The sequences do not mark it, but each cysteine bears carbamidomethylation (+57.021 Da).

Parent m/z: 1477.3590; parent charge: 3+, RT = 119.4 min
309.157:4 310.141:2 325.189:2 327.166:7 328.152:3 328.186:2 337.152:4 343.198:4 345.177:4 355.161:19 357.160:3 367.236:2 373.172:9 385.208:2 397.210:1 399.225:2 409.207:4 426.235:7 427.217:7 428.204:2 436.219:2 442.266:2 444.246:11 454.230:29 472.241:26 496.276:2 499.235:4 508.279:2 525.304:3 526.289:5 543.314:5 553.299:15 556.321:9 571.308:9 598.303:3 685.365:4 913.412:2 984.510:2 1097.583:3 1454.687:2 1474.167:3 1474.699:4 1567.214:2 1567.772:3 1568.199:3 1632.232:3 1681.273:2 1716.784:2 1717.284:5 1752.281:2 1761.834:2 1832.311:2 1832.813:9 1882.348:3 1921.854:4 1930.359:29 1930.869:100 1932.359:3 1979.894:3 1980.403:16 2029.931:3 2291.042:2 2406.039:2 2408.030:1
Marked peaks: 343.198 is internal-GSVV; 345.177 is a4; 355.161 is b4-H2O; 357.160 is internal-PVC; 373.172 is b4; 397.210 is internal-EPGL; 444.246 is a5; 454.230 is b5-H2O; 472.241 is b5; 499.235 is internal-PVCAA; 543.314 is a6; 553.299 is b6-H2O; 556.321 is y5; 571.308 is b6; 598.303 is internal-PVCAAV; 685.365 is y6; 984.510 is y9; 1097.583 is y10; 1474.167 is y25^2+; 1567.214 is y27^2+; 1681.273 is y29^2+; 1716.784 is y30^2+; 1717.284 is y30^2+ isotope; 1752.281 is b32^2+; 1761.834 is y15; 1832.311 is y32^2+; 1921.854 is y34-NH3^2+; 1930.359 is y34^2+; 1930.869 is y34^2+ isotope; 1979.894 is y35^2+; 2291.042 is y19
What it could be:
- EGSVVVPVCAAVEADIAELDDEERDEFMQELGLEEPGLNR 0.90
PTMs: only the fixed ones | Elemental formula: C187H297N49O71S2 | Explained intensity: 72%

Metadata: The sample is from Escherichia coli. Sample details: strain: K-12; material: cell pellet; medium: M9 minimal medium with glucose. Digest: trypsin. Acquired on Q Exactive Plus with HCD.